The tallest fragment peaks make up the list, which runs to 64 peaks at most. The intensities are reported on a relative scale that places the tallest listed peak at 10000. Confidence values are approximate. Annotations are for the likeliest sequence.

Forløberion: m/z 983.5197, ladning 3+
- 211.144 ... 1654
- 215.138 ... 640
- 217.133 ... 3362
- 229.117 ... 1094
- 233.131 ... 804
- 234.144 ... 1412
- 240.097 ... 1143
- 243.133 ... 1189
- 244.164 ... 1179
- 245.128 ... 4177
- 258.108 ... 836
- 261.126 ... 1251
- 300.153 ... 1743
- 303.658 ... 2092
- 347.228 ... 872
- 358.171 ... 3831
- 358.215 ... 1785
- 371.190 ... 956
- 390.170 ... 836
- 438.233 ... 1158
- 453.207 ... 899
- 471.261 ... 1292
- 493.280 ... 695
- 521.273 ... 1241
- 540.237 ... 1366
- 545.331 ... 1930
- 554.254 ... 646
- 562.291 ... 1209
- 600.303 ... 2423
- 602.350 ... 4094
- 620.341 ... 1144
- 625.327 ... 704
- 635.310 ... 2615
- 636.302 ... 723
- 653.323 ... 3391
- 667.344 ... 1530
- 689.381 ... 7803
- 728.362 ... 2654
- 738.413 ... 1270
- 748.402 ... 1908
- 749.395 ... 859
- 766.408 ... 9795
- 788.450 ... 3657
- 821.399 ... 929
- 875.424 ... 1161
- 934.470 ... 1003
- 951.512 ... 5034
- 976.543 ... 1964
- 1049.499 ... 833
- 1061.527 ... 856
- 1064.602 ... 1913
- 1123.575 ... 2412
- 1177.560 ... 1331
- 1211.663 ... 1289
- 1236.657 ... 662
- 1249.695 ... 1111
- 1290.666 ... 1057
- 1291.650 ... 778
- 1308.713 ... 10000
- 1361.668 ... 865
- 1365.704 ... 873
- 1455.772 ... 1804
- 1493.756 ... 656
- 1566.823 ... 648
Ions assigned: y(2) at 234.144, y(3) at 347.228, y(5) at 545.331, y(6) at 602.350, y(7) at 689.381, y(8) at 788.450, y(9) at 951.512, y(10) at 1064.602, y(11) at 1211.663, y(12) at 1308.713, y(13) at 1455.772, b(4) at 453.207, b(5) at 540.237, b(6) at 653.323, b(7) at 766.408, b(9) at 976.543, b(10) at 1123.575, b(10)++ at 562.291, b(11) at 1236.657, b(12) at 1365.704, b(13) at 1493.756, y(14)-NH3 at 1566.823, b(6)-H2O at 635.310, b(7)-H2O at 748.402, a(6) at 625.327, a(7) at 738.413, int(LP) at 211.144, int(TL) at 215.138, int(FP-CO) at 217.133, int(LM(ox)-CO) at 233.131, int(EQ-H2O) at 240.097, int(LE) at 243.133, int(FP) at 245.128, int(EQ) at 258.108, int(LM(ox)) at 261.126, int(LEQ) at 371.190, int(M(ox)LE) at 390.170, int(LPLM(ox)) at 471.261, int(PFLY) at 521.273, int(PLM(ox)LE) at 600.303, int(PFLYV) at 620.341, int(PLM(ox)LEQ) at 728.362
Suggested sequence: VSEHSLLPLM(ox)LEQFPFLYVSGPTLSK, very strong, 99%
Formula: C138H214N30O39S
Mass error: -1.1 ppm
Explained intensity: 78%
Protein: Centrosomal protein of 95 kDa (CEP95, Q96GE4)
Position in protein: 560-585
Neutral mass: 2947.537 Da
Order not fixed by the main ion series: V1-H4, P8-L9, P22-T23, S25-K26

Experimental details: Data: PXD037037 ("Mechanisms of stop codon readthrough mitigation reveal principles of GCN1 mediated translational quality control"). Species in the dataset: Caenorhabditis elegans and Homo sapiens. Enzyme: trypsin. The mass spectrometer used was Q Exactive HF, with HCD as the fragmentation method.